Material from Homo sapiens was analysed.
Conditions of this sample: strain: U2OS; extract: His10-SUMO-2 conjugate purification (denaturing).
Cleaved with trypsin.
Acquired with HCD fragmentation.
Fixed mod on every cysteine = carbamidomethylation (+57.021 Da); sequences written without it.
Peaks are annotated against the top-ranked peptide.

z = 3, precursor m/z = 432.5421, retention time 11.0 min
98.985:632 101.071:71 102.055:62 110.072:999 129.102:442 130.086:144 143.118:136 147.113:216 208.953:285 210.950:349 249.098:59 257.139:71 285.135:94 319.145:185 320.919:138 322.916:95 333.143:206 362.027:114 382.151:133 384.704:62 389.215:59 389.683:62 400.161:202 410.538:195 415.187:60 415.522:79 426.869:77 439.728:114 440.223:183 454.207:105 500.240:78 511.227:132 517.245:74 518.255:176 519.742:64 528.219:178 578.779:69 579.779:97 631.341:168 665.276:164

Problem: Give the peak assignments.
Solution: Imm-Q (101.071) | Imm-E (102.055) | Imm-H (110.072) | y1-H2O (129.102) | y1-NH3 (130.086) | y1 (147.113) | a2 (257.139) | b2 (285.135) | b5²⁺ (333.143) | b3-H2O (382.151) | y6²⁺ (384.704) | y3 (389.215) | b6²⁺ (389.683) | b3 (400.161) | precursor-NH3³⁺ (426.869) | y7-H2O²⁺ (439.728) | y7-NH3²⁺ (440.223) | b7²⁺ (454.207) | y4-H2O (500.240) | b8²⁺ (511.227) | y4 (518.255) | b4 (528.219) | y9²⁺ (579.779) | y5 (631.341) | b5 (665.276)

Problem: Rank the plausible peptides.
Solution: HFDQHIENQK
Assignment confidence: 0.99
Runners-up: n/a

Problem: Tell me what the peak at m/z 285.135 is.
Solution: The ion observed at m/z 285.135 is b2. It represents the first 2 residues (HF), charge 1+.